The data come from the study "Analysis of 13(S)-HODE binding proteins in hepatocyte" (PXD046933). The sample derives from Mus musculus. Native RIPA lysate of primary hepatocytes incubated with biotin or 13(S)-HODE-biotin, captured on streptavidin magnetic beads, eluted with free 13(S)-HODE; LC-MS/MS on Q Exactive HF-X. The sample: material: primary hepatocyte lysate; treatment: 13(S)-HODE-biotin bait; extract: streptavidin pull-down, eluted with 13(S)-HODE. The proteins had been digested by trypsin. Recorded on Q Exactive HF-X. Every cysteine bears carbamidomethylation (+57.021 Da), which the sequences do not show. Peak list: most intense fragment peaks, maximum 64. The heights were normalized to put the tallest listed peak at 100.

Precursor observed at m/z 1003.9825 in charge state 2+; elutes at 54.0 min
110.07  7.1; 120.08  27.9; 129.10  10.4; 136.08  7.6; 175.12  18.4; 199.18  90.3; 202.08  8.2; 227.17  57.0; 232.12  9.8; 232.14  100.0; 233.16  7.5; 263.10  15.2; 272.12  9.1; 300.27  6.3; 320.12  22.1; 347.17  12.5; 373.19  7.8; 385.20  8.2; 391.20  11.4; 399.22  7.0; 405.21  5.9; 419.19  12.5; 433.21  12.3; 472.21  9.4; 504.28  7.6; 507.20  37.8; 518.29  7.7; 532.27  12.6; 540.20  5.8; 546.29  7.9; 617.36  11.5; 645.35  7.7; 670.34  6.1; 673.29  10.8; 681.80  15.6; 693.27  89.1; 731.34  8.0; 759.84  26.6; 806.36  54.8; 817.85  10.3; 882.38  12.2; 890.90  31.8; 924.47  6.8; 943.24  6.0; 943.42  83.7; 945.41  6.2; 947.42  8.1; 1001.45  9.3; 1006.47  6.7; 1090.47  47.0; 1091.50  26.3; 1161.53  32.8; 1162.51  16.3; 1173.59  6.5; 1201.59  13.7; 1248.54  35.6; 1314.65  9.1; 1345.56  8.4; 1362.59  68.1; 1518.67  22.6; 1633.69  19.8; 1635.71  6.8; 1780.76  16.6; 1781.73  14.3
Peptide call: IIFDGVNSAFHLWCN[Deamidated]GR
Certainty: 99%
Other contenders: nothing close
Molecular formula: C91H131N25O25S | Precursor mass error: +1.8 ppm | Bonds covered: 16 of 16
Ions assigned: 232.14 = y2 | 199.18 = a2 | 693.27 = y5 | 943.42 = y7 | 1362.59 = y11 | 227.17 = b2 | 806.36 = y6 | 1090.47 = y8 | 507.20 = y4 | 1248.54 = y10 | 1161.53 = y9 | 890.90 = y15 2+ | 120.08 = immonium F | 759.84 = y13 2+ | 1518.67 = y13 | 320.12 = internal-FDG | 1633.69 = y14 | 175.12 = y1 | 1780.76 = y15 | 681.80 = y11 2+ | 263.10 = internal-FD | 1201.59 = b11 | 419.19 = internal-FDGV | 347.17 = y3 | 433.21 = internal-IFDG | 882.38 = y15-NH3 2+ | 617.36 = a6 | 673.29 = y11-NH3 2+ | 272.12 = internal-DGV | 1345.56 = y11-NH3 | 202.08 = internal-NS | 947.42 = y16 2+ | 731.34 = y12 2+ | 546.29 = b5 | 518.29 = a5 | 645.35 = b6 | 110.07 = immonium H